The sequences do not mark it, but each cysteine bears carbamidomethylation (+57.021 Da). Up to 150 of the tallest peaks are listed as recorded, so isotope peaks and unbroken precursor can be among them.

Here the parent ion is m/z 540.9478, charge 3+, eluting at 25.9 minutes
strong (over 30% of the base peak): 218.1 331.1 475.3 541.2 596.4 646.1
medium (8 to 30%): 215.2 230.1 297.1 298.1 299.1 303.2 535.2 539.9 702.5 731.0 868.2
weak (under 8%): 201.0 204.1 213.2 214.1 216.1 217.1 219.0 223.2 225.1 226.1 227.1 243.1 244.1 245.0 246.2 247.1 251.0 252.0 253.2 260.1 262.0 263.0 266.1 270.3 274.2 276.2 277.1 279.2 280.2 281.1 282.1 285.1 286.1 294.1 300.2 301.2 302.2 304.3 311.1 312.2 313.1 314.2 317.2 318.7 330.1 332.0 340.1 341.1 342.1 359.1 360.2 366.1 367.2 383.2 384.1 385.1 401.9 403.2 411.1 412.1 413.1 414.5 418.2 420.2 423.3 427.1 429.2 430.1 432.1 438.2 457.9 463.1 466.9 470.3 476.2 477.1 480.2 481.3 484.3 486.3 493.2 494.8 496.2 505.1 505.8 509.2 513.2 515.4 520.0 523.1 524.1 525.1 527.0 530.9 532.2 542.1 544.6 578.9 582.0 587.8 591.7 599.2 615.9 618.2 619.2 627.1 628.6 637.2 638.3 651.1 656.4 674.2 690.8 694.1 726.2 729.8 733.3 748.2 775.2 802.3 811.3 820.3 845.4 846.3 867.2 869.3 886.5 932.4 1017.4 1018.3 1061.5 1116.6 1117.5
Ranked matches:
- CGIVLESPERPAHR: confident, 99%
Theoretical neutral mass: 1619.8202 Da
Precursor error: +0.8 ppm
Explained intensity: 42%
Backbone bonds with an ion: 6 of 13
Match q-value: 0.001
Protein's organism: Bacillus subtilis
Stretches of unproven order: L5-E6, S7-R10, P11-R14
Labelled peaks: 646.1 y11++, 596.4 y10++, 331.1 b3, 218.1 b2, 475.3 y8++, 702.5 y12++, 731.0 y13++, 303.2 a3, 535.2 precursor-H2O+++, 480.2 y4, 430.1 b4, 481.3 y4 isotope

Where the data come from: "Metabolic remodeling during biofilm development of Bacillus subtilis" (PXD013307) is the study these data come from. The analysed material came from Bacillus subtilis subsp. subtilis NCIB 3610 = ATCC 6051 = DSM 10. Sample conditions: strain: NCIB 3610; material: pellicle biofilm cells; time: 28 h. Proteins were proteolysed with trypsin. Fragmentation type: HCD. Fragment masses are of low resolution, good to about 0.5 m/z.